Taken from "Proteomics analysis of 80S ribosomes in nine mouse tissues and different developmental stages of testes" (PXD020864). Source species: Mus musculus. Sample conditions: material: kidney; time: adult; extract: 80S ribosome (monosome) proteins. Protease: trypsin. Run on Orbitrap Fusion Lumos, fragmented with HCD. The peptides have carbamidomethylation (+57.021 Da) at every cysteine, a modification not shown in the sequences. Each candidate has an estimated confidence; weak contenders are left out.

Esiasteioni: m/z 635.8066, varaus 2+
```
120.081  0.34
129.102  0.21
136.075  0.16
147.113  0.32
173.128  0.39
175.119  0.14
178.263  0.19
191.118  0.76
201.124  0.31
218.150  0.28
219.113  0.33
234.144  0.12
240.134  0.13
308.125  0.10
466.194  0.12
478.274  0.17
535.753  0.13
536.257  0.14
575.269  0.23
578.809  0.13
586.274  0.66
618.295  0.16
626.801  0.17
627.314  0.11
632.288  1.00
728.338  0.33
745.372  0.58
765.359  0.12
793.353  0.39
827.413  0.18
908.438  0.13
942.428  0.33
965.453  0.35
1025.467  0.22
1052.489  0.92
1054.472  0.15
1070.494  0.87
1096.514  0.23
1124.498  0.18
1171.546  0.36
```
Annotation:
147.113: y1 +K
218.150: y2 +A
942.428: y8
1070.494: y10 +GA
535.753: y10^2+
1171.546: y11 +T
586.274: y11^2+
201.124: b2 +VT
466.194: b5 +GAD(na)
793.353: b8 +VPM
1124.498: b11 +PYA
129.102: y1-H2O
1052.489: y10-H2O
240.134: b3-H2O
173.128: a2
765.359: a8
1096.514: a11
626.801: precursor-H2O^2+
136.075: imm Y
536.257: y10^2+ M+1
Top hit: VTGADVPMPYAK and a sodium ion in place of a proton (+21.982 Da), position not fixed by the fragments (highly likely)
Protein match: Pyruvate dehydrogenase E1 component subunit beta, mitochondrial (Pdhb, Q9D051)
Protein positions: 325-336
Species: Mus musculus
Precursor neutral mass: 1269.599 Da
Further peaks fit a co-eluting peptide: AFSGYLGPDESK [z=2] - b2 219.113, y2 234.144, y5 575.269, y6 632.288, y7 745.372, y8 908.438, y9 965.453